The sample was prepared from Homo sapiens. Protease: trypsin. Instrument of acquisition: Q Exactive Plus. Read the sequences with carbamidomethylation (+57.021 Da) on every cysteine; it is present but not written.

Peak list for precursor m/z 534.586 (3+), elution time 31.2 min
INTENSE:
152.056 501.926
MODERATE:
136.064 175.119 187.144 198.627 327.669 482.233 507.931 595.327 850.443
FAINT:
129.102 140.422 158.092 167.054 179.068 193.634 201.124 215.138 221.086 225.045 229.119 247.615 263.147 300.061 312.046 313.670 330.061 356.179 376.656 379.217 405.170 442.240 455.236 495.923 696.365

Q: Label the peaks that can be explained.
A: y1 (175.119); y4 (482.233); y5 (595.327); y6 (696.365); y8 (850.443); b3++ (247.615); b5++ (376.656); b6++ (405.170); y1-NH3 (158.092); b3-H3PO4++ (198.627); b4-H3PO4++ (263.147); b5-H3PO4++ (327.669); b6-H3PO4++ (356.179); b8-H3PO4++ (455.236); parent-H3PO4+++ (501.926); TL-CO internal (187.144); LS internal (201.124); TL internal (215.138)

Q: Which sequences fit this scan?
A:
- RRT(+79.97)EEGPTLSYGR [99%]